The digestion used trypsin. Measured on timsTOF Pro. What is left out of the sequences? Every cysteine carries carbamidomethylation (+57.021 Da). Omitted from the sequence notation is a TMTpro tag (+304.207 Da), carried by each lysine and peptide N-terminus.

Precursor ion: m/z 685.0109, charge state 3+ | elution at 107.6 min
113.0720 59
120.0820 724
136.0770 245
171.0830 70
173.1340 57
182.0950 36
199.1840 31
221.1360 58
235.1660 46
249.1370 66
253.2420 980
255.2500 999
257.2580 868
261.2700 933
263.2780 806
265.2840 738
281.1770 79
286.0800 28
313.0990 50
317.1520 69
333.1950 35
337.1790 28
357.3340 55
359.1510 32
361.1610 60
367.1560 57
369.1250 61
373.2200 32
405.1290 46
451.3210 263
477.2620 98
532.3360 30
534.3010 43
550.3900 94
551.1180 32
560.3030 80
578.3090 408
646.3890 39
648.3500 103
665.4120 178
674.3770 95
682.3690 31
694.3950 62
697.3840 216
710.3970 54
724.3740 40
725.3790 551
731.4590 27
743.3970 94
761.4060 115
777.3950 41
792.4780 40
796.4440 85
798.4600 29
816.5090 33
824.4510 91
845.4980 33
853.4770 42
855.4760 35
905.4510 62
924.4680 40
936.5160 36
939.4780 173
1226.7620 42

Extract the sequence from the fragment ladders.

The neutral mass calculated from the precursor m/z 685.0109 and charge 3+ is 2052.011 Da.

We read the y series from the C-terminus, starting from water plus a proton (19.018):
y1 451.3210: +432.3032 = K(+304.21)
y2 550.3900: +99.0690 = V
y3 665.4120: +115.0220 = D
y4 796.4440: +131.0320 = M
y5 853.4770: +57.0330 = G
Taking the last y ion from MH+ leaves 1199.54 = residues left unassigned

b series, N-terminal end first, starting from the mass of a proton (1.007):
b2 477.2620: +476.2547 = a gap (could be D + G, after taking off the terminal +304.21, in either order)
b3 578.3090: +101.0470 = T
b4 725.3790: +147.0700 = F
b5 824.4510: +99.0720 = V
b6 939.4780: +115.0270 = D

b 939.4780 plus y 853.4770 differs from the neutral mass plus two protons by 261.07 = a gap (could be C(+57.02) + T, or M(+15.99) + N, in either order)

These steps get as far as <gap 476.2547>TFVD<gap 261.07>GMDVK, leaving the gaps open.

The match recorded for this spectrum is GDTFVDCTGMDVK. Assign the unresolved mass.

The gap of 476.2547 is (tmtpro)-GD, calculated 476.256.
The gap of 261.07 is C(cam)T, calculated 261.078.
The peptide's calculated mass is 2052.015 Da.

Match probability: 0.99
Marked peaks: 120.0820 imm. F | 451.3210 y1+ | 477.2620 b2+ | 550.3900 y2+ | 560.3030 b3-H2O+ | 578.3090 b3+ | 665.4120 y3+ | 697.3840 a4+ | 725.3790 b4+ | 796.4440 y4+ | 824.4510 b5+ | 853.4770 y5+ | 936.5160 y6-H2O+ | 939.4780 b6+